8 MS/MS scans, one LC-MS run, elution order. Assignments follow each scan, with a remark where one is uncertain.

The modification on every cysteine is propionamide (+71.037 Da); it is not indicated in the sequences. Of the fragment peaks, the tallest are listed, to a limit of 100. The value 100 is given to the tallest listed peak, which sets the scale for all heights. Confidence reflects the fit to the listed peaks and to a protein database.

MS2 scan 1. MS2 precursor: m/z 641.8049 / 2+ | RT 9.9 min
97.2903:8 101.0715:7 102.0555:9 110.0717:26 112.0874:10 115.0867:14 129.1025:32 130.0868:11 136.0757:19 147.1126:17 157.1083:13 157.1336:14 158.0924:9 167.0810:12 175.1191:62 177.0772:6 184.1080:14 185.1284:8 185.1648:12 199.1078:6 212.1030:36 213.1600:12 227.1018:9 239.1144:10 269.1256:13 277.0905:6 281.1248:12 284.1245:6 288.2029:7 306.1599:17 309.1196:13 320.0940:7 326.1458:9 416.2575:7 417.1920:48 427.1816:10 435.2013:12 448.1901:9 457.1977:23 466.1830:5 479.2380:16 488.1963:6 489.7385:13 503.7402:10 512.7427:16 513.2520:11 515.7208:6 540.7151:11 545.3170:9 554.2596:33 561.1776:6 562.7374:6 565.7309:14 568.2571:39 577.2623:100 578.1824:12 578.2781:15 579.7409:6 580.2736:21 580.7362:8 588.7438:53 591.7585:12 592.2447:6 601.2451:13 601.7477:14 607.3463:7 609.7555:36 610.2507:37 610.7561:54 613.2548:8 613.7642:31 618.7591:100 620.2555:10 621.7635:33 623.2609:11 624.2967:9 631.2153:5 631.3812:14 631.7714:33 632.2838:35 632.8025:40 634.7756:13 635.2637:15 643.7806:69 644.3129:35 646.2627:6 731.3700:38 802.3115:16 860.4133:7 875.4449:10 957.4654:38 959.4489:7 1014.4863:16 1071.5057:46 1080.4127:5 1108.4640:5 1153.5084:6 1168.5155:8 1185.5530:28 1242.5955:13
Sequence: PNGGPEGEEQIR [99%]
Formula: C52H83N17O21 | Precursor mass error: +0.2 ppm | Bonds covered: 9 of 11 | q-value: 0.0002 | Protein match: Vinculin (VCL, P18206) | Cleavage: one end was not made by the enzyme
Identified fragments:
| m/z | ion |
|---|---|
| 101.0715 | imm(Q) |
| 102.0555 | imm(E) |
| 112.0874 | imm(R-NH3) |
| 157.1083 | y1-H2O |
| 158.0924 | y1-NH3 |
| 175.1191 | y1 |
| 184.1080 | a2 |
| 212.1030 | b2 |
| 269.1256 | b3 |
| 284.1245 | internal-GPE |
| 288.2029 | y2 |
| 309.1196 | b4-NH3 |
| 326.1458 | b4 |
| 416.2575 | y3 |
| 479.2380 | y8^2+ |
| 632.8025 | precursor-H2O^2+ |
| 731.3700 | y6 |
| 860.4133 | y7 |
| 957.4654 | y8 |
| 1014.4863 | y9 |
| 1071.5057 | y10 |
| 1168.5155 | y11-NH3 |
| 1185.5530 | y11 |

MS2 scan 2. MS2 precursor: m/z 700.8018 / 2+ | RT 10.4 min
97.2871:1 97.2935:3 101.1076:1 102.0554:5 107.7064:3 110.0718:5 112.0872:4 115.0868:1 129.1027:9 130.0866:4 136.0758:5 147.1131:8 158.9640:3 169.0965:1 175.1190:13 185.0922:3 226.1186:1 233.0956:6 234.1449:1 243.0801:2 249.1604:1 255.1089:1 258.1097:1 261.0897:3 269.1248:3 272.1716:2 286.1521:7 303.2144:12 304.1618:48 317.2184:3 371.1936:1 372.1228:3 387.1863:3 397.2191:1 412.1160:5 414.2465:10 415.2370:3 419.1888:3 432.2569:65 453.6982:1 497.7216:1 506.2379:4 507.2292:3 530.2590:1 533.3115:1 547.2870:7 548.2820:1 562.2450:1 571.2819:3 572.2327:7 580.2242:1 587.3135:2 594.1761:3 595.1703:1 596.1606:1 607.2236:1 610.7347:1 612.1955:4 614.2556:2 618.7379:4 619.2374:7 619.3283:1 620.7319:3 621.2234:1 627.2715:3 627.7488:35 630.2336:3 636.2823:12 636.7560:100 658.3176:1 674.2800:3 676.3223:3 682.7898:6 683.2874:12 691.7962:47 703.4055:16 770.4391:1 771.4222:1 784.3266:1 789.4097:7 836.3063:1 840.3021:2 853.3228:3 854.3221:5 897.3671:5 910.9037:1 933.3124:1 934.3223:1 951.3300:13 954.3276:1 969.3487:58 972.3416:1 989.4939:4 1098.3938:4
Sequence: EMEAELEDERK with a sodium ion in place of a proton (+21.982 Da) (unlocalised) [90%]
Protein match: Myosin-9 (MYH9, P35579)
Identified fragments:
| m/z | ion |
|---|---|
| 101.1076 | imm(K) |
| 102.0554 | a1 |
| 112.0872 | imm(R-NH3) |
| 129.1027 | y1-H2O |
| 130.0866 | y1-NH3 |
| 147.1131 | y1 |
| 233.0956 | a2 |
| 243.0801 | b2-H2O |
| 261.0897 | b2 |
| 286.1521 | internal-ER |
| 303.2144 | y2 |
| 412.1160 | b3 |
| 414.2465 | y3-H2O |
| 432.2569 | y3 |
| 530.2590 | y4-NH3 |
| 547.2870 | y4 |
| 562.2450 | y9-NH3^2+ |
| 612.1955 | b5 |
| 619.2374 | b10-NH3^2+ |
| 627.2715 | y10-H2O^2+ |
| 627.7488 | b10^2+ |
| 636.2823 | y10^2+ |
| 658.3176 | y5-H2O |
| 676.3223 | y5 |
| 691.7962 | precursor-H2O^2+ |
| 789.4097 | y6 |
| 836.3063 | b7-H2O |
| 854.3221 | b7 |
| 951.3300 | b8-H2O |
| 969.3487 | b8 |
| 989.4939 | y8 |
| 1098.3938 | b9 |

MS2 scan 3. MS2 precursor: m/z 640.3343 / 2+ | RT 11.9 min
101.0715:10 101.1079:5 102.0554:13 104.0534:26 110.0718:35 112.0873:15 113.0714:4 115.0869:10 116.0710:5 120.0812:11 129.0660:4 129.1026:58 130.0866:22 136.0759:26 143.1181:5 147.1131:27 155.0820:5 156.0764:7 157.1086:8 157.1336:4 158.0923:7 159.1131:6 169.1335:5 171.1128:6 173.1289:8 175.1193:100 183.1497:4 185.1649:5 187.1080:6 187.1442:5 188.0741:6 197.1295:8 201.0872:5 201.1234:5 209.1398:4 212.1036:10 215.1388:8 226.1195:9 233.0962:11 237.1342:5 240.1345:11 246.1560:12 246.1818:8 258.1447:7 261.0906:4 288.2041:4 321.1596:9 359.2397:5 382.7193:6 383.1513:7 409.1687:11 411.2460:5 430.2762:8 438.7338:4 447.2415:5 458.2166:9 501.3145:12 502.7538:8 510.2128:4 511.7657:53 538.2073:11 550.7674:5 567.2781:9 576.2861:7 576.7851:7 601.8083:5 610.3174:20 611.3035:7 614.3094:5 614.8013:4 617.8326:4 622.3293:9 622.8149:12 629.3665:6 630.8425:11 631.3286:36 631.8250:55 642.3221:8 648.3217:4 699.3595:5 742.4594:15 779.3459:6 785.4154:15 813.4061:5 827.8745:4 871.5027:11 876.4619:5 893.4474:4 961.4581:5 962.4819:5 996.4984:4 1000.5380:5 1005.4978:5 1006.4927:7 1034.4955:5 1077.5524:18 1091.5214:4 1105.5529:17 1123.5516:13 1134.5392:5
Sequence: KEEELQAALAR and a sodium ion in place of a proton (+21.982 Da), position not fixed by the fragments [90%]
Identified fragments:
| m/z | ion |
|---|---|
| 101.0715 | imm(Q) |
| 101.1079 | a1 |
| 102.0554 | imm(E) |
| 112.0873 | imm(R-NH3) |
| 157.1086 | y1-H2O |
| 158.0923 | y1-NH3 |
| 175.1193 | y1 |
| 246.1560 | y2 |
| 359.2397 | y3 |
| 409.1687 | b3 |
| 430.2762 | y4 |
| 501.3145 | y5 |
| 510.2128 | a4 |
| 538.2073 | b4 |
| 567.2781 | y10-H2O^2+ |
| 576.2861 | y10^2+ |
| 576.7851 | y10^2+ isotope |
| 629.3665 | y6 |
| 631.3286 | precursor-H2O^2+ |
| 631.8250 | precursor-NH3^2+ |
| 742.4594 | y7 |
| 779.3459 | b6 |
| 871.5027 | y8 |
| 1000.5380 | y9 |
| 1034.4955 | b9 |
| 1077.5524 | a10 |
| 1105.5529 | b10 |
| 1134.5392 | y10-NH3 |

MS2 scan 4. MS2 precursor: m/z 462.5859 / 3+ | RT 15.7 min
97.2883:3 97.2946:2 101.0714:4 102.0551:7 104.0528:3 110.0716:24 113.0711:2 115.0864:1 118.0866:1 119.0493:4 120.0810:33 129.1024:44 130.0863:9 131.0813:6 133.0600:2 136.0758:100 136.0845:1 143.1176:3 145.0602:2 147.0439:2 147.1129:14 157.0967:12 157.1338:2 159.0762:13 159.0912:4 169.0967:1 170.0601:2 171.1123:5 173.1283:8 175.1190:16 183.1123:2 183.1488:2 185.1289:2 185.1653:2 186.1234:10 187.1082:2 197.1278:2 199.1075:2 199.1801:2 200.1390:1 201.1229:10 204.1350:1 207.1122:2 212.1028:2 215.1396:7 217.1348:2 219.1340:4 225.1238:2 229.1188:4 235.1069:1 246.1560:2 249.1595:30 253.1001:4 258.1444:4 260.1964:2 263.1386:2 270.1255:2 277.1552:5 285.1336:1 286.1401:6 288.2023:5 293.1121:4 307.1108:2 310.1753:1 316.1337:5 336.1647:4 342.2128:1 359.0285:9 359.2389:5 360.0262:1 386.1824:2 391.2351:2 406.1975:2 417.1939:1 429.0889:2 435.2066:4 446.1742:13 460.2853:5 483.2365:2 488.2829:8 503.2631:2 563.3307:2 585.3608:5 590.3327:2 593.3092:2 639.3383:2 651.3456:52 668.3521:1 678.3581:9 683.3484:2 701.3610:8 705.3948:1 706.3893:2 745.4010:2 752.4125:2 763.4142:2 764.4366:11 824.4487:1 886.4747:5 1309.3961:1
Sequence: TGVELGKPTHFTV [90%]
Formula: C63H100N16O19 | Precursor mass error: +0.6 ppm | Bonds covered: 7 of 12 | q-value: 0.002 | Protein match: Filamin-A (FLNA, P21333) | Cleavage: one end was not made by the enzyme
Identified fragments:
| m/z | ion |
|---|---|
| 102.0551 | imm(E) |
| 110.0716 | imm(H) |
| 118.0866 | y1 |
| 120.0810 | imm(F) |
| 131.0813 | a2 |
| 159.0762 | b2 |
| 201.1229 | y2-H2O |
| 219.1340 | y2 |
| 258.1444 | b3 |
| 503.2631 | y4 |
| 683.3484 | y6-H2O |
| 701.3610 | y6 |
| 764.4366 | b8-H2O |
| 886.4747 | y8 |

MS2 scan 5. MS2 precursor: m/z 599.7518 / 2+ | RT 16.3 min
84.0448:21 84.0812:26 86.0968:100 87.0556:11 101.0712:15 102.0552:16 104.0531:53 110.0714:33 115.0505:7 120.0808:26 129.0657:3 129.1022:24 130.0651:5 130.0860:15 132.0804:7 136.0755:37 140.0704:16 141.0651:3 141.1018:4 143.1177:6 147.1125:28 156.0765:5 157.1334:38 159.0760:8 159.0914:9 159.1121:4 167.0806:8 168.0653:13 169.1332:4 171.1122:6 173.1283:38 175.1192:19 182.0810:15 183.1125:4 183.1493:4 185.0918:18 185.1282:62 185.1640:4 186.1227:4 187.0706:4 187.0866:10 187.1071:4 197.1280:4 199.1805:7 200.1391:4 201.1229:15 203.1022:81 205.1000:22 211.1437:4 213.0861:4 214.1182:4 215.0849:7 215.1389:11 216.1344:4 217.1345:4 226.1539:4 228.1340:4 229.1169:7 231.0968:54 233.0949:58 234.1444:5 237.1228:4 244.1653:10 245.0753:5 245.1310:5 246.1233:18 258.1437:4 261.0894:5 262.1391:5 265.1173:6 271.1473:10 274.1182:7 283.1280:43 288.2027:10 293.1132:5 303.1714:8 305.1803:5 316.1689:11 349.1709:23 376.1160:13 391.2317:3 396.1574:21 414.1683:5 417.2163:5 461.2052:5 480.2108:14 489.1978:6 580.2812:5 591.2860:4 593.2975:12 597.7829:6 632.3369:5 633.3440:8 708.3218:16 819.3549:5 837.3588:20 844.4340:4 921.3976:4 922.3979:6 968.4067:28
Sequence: TEMEDLMS(+27.99)SK [80%]; alternatively TEMEDLMSS(+27.99)K [10%]
The fragments leave the site open.
Protein match: Myosin-9 (MYH9, P35579)
Identified fragments (top candidate):
| m/z | ion |
|---|---|
| 84.0448 | imm(E-H2O) |
| 84.0812 | imm(K-NH3) |
| 86.0968 | imm(L/I) |
| 102.0552 | imm(E) |
| 104.0531 | imm(M) |
| 129.1022 | y1-H2O |
| 130.0860 | y1-NH3 |
| 147.1125 | y1 |
| 203.1022 | a2 |
| 213.0861 | b2-H2O |
| 216.1344 | y2-H2O |
| 231.0968 | b2 |
| 234.1444 | y2 |
| 349.1709 | y3 |
| 376.1160 | internal-MED |
| 480.2108 | y4 |
| 489.1978 | internal-MEDL |
| 593.2975 | y5 |
| 708.3218 | y6 |
| 819.3549 | y7-H2O |
| 837.3588 | y7 |
| 968.4067 | y8 |

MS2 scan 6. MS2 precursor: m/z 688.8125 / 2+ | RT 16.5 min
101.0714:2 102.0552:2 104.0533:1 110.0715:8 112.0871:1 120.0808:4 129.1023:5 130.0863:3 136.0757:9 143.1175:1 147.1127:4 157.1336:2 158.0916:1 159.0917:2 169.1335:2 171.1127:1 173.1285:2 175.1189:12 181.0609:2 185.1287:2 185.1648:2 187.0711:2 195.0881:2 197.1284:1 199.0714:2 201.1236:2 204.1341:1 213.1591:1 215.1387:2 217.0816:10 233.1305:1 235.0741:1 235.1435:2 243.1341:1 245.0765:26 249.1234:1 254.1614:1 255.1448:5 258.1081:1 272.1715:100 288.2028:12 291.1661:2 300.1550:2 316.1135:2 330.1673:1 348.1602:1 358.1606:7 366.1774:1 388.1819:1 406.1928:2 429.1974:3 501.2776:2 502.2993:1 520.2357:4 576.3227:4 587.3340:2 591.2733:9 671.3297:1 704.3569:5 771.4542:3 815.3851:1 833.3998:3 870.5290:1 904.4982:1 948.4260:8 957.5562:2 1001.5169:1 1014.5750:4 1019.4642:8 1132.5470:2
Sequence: DELADEIANS(+27.99)SGK [85%]; alternatively DELADEIANSS(+27.99)GK [5%]
The fragments leave the site open.
Formula: C55H89N15O26 | Precursor mass error: +0.1 ppm | Bonds covered: 11 of 12 | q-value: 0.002 | Protein match: Myosin-9 (MYH9, P35579)
Identified fragments (top candidate):
| m/z | ion |
|---|---|
| 102.0552 | imm(E) |
| 129.1023 | y1-H2O |
| 130.0863 | y1-NH3 |
| 147.1127 | y1 |
| 204.1341 | y2 |
| 217.0816 | a2 |
| 245.0765 | b2 |
| 291.1661 | y3 |
| 300.1550 | internal-LAD |
| 316.1135 | internal-ADE |
| 330.1673 | a3 |
| 358.1606 | b3 |
| 388.1819 | y4-H2O |
| 406.1928 | y4 |
| 429.1974 | b4 |
| 520.2357 | y5 |
| 591.2733 | y6 |
| 704.3569 | y7 |
| 815.3851 | y8-H2O |
| 833.3998 | y8 |
| 948.4260 | y9 |
| 1019.4642 | y10 |
| 1132.5470 | y11 |

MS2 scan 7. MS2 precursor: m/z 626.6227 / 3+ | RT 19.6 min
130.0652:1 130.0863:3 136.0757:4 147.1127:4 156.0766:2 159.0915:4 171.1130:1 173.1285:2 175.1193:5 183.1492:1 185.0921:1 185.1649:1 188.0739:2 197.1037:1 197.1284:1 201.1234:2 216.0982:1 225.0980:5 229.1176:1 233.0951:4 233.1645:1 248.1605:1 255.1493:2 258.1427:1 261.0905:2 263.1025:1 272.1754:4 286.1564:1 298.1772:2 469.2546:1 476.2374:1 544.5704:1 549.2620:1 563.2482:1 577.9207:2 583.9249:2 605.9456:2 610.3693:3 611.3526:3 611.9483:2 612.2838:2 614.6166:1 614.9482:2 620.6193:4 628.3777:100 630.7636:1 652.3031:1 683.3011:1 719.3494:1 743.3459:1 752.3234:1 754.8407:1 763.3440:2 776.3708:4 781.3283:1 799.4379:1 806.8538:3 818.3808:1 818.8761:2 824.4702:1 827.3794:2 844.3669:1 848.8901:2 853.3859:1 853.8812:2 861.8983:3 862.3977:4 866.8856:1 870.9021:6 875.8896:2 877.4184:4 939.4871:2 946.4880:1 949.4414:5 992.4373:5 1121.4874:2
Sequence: HSQAVEELAEQLEQTK plus a calcium ion in place of two protons (+37.947 Da), site not determined [90%]
Protein match: Myosin-9 (MYH9, P35579)
Identified fragments:
| m/z | ion |
|---|---|
| 130.0863 | y1-NH3 |
| 147.1127 | y1 |
| 197.1037 | a2 |
| 225.0980 | b2 |
| 248.1605 | y2 |
| 620.6193 | precursor-H2O^3+ |
| 630.7636 | b11^2+ |
| 652.3031 | b6 |
| 754.8407 | y13-NH3^2+ |
| 806.8538 | b14-H2O^2+ |
| 818.3808 | y14-H2O^2+ |
| 818.8761 | y14-NH3^2+ |
| 827.3794 | y14^2+ |
| 861.8983 | y15-H2O^2+ |
| 862.3977 | y15-NH3^2+ |
| 870.9021 | y15^2+ |
| 946.4880 | y8 |

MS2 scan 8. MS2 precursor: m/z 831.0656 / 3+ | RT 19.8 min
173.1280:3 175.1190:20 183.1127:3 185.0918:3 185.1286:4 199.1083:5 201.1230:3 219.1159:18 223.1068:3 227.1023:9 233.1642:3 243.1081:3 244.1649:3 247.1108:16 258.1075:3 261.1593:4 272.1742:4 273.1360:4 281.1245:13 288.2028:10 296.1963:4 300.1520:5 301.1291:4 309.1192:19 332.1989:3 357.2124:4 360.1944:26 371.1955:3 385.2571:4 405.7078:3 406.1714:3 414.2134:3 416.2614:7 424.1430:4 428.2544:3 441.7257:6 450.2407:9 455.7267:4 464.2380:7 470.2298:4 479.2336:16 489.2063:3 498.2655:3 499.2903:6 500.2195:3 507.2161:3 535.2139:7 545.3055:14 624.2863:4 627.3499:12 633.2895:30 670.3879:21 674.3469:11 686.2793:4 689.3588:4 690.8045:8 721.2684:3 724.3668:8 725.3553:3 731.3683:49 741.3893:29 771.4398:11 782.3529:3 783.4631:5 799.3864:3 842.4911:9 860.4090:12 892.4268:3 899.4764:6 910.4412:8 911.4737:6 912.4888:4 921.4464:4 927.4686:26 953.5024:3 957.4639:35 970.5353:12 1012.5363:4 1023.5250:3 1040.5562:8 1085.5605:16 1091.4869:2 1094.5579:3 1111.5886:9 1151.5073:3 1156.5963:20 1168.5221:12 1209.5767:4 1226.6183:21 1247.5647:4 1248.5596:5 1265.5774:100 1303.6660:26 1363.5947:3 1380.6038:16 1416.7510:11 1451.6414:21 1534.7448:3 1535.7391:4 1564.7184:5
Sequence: KIDAAQNWLADPN(-17.03)GGPEGEEQIR [70%]
Identified fragments:
| m/z | ion |
|---|---|
| 175.1190 | y1 |
| 185.1286 | internal-LA |
| 199.1083 | internal-PE-CO |
| 227.1023 | internal-PE |
| 243.1081 | internal-QN |
| 258.1075 | internal-EQ |
| 273.1360 | internal-NW-CO |
| 288.2028 | y2 |
| 301.1291 | internal-NW |
| 309.1192 | internal-PN(-17.03)GG |
| 357.2124 | b3 |
| 371.1955 | b7^2+ |
| 406.1714 | internal-PN(-17.03)GGP |
| 414.2134 | internal-NWL |
| 416.2614 | y3 |
| 428.2544 | b4 |
| 455.7267 | b8-NH3^2+ |
| 464.2380 | b8^2+ |
| 470.2298 | y8-H2O^2+ |
| 479.2336 | y8^2+ |
| 499.2903 | b5 |
| 535.2139 | internal-PN(-17.03)GGPE |
| 545.3055 | y4 |
| 624.2863 | y12-H2O^2+ |
| 627.3499 | b6 |
| 633.2895 | y12^2+ |
| 674.3469 | y5 |
| 690.8045 | y13^2+ |
| 724.3668 | b7-NH3 |
| 731.3683 | y6 |
| 741.3893 | b7 |
| 860.4090 | y7 |
| 899.4764 | a8 |
| 910.4412 | b8-NH3 |
| 927.4686 | b8 |
| 957.4639 | y8 |
| 1023.5250 | b9-NH3 |
| 1040.5562 | b9 |
| 1094.5579 | b10-NH3 |
| 1111.5886 | b10 |
| 1151.5073 | y11-NH3 |
| 1168.5221 | y11 |
| 1226.6183 | b11 |
| 1247.5647 | y12-H2O |
| 1248.5596 | y12-NH3 |
| 1265.5774 | y12 |
| 1380.6038 | y13 |
| 1451.6414 | y14 |
| 1564.7184 | y15 |

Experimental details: The biological source of the sample is Homo sapiens. The sample: material: cerebral thrombus; clinical group: acute ischemic stroke with large vessel occlusion; treatment: mechanical thrombectomy; extract: gel portion 130-40 kDa, in-gel tryptic digest. The peptides come from proteins digested with trypsin. Spectra were recorded on Q Exactive using HCD fragmentation.